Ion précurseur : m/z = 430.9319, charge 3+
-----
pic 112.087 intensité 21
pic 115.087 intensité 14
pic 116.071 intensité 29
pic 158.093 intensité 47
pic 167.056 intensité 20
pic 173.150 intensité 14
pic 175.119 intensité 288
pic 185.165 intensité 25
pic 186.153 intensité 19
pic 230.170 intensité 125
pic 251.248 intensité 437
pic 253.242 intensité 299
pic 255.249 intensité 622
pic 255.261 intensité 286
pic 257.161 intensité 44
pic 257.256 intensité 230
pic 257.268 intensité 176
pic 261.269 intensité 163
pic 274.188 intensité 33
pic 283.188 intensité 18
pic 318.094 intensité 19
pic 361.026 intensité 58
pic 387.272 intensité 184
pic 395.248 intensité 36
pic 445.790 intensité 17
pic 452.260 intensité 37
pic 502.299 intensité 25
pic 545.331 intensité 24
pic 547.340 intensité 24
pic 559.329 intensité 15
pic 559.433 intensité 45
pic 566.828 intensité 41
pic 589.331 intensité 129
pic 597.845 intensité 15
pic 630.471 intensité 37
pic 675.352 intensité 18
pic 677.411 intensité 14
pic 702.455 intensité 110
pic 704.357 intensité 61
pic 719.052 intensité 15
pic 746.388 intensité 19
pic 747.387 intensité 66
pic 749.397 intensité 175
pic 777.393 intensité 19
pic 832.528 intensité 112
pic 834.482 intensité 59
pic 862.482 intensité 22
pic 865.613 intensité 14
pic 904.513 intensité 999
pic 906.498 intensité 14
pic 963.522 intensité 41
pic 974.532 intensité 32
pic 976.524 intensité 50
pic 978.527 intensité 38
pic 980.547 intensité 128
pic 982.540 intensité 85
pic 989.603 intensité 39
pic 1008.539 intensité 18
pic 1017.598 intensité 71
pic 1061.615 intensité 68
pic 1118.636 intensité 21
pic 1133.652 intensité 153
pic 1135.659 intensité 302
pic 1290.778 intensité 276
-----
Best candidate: (tmt)-K(tmt)DSDIVR
Conf.: 0.99
PTMs: a TMT 6/10/11-plex tag on the N-terminus and a TMT 6/10/11-plex tag on K1; Precursor error: +2.3 ppm; Matched intensity: 38%; Backbone bonds with an ion: 6 of 6; Measured neutral mass: 1289.774 Da; Stretches of unproven order: none
Fragment annotation: 112.087 [immonium R-NH3]; 158.093 [y1-NH3]; 175.119 [y1]; 230.170 [intact tag]; 257.161 [y2-NH3]; 274.188 [y2]; 318.094 [int(DSD)]; 387.272 [y3]; 395.248 [b3^2]; 502.299 [y4]; 559.433 [a1]; 589.331 [y5]; 702.455 [b2]; 704.357 [y6]; 904.513 [b4]; 989.603 [a5]; 1017.598 [b5]; 1290.778 [precursor]

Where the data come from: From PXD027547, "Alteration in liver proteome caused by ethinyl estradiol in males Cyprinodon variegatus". The sample is from Cyprinodon variegatus. Sample details: run type: fraction series; material: liver; sex: male; TMT mix: 5 ethinyl estradiol 100 ng/L pools and 5 solvent control (DMSO) pools; time: 7 days exposure. Digestion enzyme: trypsin. Instrument: LTQ Orbitrap Elite.